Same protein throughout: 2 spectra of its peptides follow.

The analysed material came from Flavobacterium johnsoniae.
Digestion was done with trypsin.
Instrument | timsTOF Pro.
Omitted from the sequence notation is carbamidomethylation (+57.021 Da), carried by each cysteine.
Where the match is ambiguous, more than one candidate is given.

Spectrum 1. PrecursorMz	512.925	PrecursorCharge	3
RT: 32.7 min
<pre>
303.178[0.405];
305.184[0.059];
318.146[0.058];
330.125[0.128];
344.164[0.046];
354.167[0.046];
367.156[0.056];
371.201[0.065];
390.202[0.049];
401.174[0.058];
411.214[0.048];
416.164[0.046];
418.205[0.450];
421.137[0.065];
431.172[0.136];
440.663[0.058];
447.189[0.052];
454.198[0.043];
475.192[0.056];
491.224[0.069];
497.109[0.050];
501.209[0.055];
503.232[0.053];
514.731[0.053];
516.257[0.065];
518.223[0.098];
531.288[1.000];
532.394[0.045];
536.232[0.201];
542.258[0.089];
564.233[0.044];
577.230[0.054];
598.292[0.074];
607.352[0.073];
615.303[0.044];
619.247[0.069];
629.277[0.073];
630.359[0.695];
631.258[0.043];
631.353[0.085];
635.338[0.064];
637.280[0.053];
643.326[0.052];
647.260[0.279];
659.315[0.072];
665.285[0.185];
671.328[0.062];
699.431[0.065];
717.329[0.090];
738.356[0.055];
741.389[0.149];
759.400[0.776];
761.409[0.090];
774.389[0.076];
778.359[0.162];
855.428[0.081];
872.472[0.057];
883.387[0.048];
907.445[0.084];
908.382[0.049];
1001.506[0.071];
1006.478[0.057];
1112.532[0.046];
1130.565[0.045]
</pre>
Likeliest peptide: YATAEEIEVIDQR (prob. 99%)
Fragment assignments: {"303.178": "y2", "418.205": "y3", "531.288": "y4", "630.359": "y5", "759.400": "y6", "872.472": "y7", "1130.565": "y9", "536.232": "b5", "665.285": "b6", "778.359": "b7", "1006.478": "b9", "401.174": "y3-NH3", "741.389": "y6-H2O", "371.201": "y6-H2O²⁺", "643.326": "y11-NH3²⁺", "318.146": "b3-H2O", "518.223": "b5-H2O", "647.260": "b6-H2O", "637.280": "a6"}

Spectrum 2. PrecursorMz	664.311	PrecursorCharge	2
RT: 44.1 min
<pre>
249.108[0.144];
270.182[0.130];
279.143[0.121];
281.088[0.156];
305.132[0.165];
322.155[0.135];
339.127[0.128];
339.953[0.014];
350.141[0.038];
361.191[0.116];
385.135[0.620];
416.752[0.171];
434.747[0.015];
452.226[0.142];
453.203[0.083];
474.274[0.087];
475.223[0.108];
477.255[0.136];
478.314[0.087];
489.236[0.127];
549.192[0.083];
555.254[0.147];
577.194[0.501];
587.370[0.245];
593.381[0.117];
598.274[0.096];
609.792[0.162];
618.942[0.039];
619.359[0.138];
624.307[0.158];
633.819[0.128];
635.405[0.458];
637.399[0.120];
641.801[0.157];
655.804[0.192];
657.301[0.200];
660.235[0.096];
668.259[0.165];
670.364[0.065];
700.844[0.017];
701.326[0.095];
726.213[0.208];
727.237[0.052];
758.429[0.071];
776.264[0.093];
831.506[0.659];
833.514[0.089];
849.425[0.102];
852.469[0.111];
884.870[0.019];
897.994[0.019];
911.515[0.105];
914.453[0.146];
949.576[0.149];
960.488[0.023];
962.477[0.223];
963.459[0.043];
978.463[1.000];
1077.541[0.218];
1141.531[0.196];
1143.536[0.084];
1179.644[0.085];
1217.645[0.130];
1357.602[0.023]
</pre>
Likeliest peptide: WYEDM[Oxidation]LLWR (prob. 99%)
Fragment assignments: {"474.274": "y3", "587.370": "y4", "849.425": "y6", "978.463": "y7", "1141.531": "y8", "322.155": "a2", "655.804": "precursor-NH3²⁺"}

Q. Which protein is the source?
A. Pyruvate dehydrogenase E1 component subunit alpha (pdhA, A0A1M5GET3).

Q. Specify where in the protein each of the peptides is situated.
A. WYEDMLLWR (12-20), YATAEEIEVIDQR (280-292).

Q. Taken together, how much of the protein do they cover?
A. Residue count: 22 covered of 332 total (7%).